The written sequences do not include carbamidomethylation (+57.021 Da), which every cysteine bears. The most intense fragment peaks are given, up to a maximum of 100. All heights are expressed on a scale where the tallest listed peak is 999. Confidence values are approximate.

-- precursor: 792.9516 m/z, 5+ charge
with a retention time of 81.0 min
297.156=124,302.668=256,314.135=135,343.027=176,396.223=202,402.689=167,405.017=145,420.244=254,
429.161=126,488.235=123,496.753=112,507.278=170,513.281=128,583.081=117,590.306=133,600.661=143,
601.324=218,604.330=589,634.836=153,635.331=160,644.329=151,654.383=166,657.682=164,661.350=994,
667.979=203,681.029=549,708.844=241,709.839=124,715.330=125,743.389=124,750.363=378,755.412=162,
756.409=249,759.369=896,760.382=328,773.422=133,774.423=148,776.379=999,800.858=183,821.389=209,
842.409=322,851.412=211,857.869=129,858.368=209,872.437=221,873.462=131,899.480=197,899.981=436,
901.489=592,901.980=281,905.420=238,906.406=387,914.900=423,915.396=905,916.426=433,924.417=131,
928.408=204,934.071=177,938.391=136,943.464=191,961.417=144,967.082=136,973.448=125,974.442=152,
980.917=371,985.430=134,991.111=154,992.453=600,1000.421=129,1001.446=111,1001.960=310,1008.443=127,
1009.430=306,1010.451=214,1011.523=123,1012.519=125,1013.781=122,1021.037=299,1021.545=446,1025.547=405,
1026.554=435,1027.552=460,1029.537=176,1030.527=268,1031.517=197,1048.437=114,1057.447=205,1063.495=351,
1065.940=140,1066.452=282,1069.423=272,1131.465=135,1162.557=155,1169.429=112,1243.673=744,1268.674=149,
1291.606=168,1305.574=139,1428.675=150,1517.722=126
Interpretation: VIEKDASEASKEETPSENGMNNGDHEVASEDGPSSVSK
Confidence: good
Chemical formula: C159H254N46O70S | Intensity explained: 42% | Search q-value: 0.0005 | Order not fixed by the main ion series: V1-S7, S10-E12, P15-S16, N18-G19, G23-H25, S35-K38
Ion assignments: 420.244 = y4, 507.278 = y5 +S, 604.330 = y6 +P, 302.668 = y6 2+, 661.350 = y7 +G, 776.379 = y8 +D, 905.420 = y9 +E, 992.453 = y10 +S, 1063.495 = y11 +A, 1162.557 = y12 +V, 1291.606 = y13 +E, 800.858 = y16 2+ +GDH, 857.869 = y17 2+ +N, 914.900 = y18 2+ +N, 1065.940 = y21 2+ +NGM, 743.389 = b7, 872.437 = b8 +E, 943.464 = b9 +A, 644.329 = b12 2+ +SKE, 708.844 = b13 2+ +E, 1517.722 = b14 +T, 759.369 = b14 2+, 851.412 = b16 2+ +PS, 667.979 = b19 3+ +ENG, 974.442 = y10-H2O, 1000.421 = y20-NH3 2+, 1057.447 = y21-NH3 2+, 750.363 = b14-H2O 2+, 842.409 = b16-H2O 2+, 314.135 = int. PSE, 488.235 = int. KEET, 858.368 = y17 2+ 13C, 915.396 = y18 2+ 13C

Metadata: Proteins were proteolysed with trypsin. Spectrometer: Q Exactive.